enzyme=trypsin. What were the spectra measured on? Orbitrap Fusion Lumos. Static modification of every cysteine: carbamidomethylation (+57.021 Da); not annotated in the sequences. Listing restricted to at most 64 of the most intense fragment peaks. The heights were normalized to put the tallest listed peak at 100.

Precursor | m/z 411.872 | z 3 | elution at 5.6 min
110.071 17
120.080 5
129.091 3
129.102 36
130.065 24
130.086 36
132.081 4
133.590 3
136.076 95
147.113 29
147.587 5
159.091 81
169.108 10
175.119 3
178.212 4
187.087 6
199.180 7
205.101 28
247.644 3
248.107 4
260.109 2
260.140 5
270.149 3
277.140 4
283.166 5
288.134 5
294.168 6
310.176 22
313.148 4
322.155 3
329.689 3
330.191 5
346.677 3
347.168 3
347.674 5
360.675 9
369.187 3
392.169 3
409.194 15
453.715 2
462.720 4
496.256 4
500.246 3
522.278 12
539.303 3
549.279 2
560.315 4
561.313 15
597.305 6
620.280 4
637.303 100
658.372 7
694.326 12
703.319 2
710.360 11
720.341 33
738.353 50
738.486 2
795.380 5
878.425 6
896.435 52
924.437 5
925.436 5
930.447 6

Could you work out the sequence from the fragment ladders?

Since the precursor at m/z 411.872 has charge 3+, its neutral mass is 1232.594 Da.

y ions in order from the C-terminus, measured from water plus a proton (19.018):
y1 147.113: +128.095 = K
y2 310.176: +163.063 = Y
y3 496.256: +186.080 = W
y4 597.305: +101.049 = T
Last y ion to MH+: 636.30 = a gap that this step does not resolve

Series: b; read from: N-terminus; start: a proton (1.007):
b2 294.168: +293.161 = tentatively H + R, order unknown
b3 409.194: +115.026 = D
b4 522.278: +113.084 = L/I
b5 637.303: +115.025 = D
b6 738.353: +101.050 = T
b7 924.437: +186.084 = W
From the final b ion to the full peptide (MH+, water subtracted): 291.15 = tentatively K + Y, order unknown

Result: <293.161>DLDTWYK, incomplete where a mass is shown. L = Leu or Ile.

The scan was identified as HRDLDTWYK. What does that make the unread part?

The gap of 293.161 is HR, calculated 293.160.
Its calculated mass is 1232.594 Da, and the precursor gives 1232.594.

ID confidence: 99%
Annotation:
- 110.071: imm(H)
- 129.102: y(1)-H2O
- 130.086: y(1)-NH3
- 136.076: imm(Y)
- 147.113: y(1)
- 147.587: b(2)²⁺
- 159.091: imm(W)
- 205.101: b(3)²⁺
- 260.140: internal TW-CO
- 277.140: b(2)-NH3
- 288.134: internal TW
- 294.168: b(2)
- 310.176: y(2)
- 360.675: b(6)-H2O²⁺
- 392.169: b(3)-NH3
- 409.194: b(3)
- 453.715: b(7)-H2O²⁺
- 462.720: b(7)²⁺
- 496.256: y(3)
- 500.246: internal RDLD
- 522.278: b(4)
- 597.305: y(4)
- 620.280: b(5)-NH3
- 637.303: b(5)
- 694.326: y(5)-H2O
- 710.360: a(6)
- 720.341: b(6)-H2O
- 738.353: b(6)
- 896.435: a(7)
- 924.437: b(7)
- 925.436: b(7) 13C